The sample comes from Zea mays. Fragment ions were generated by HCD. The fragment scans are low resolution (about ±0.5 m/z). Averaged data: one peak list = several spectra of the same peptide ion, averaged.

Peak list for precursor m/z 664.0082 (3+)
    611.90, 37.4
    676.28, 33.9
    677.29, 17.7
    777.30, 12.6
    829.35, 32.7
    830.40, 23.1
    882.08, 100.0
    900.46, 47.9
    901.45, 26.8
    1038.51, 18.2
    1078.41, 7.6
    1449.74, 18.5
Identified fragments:
829.35  y7
900.46  y8 +A
611.90  y12^2
676.28  y13^2 +E
882.08  y17^2
901.45  y8 13C
Potential peptides:
1) NIADQPEGGAHALNINSLR	90%
Formula: C83H136N28O29 | Theoretical neutral mass: 1989.0028 Da | Matched intensity: 74% | Cleavages seen: 5 of 18 | Residues whose order the peaks leave open: N1-I2, A3-P6, G8-H11, L13-R19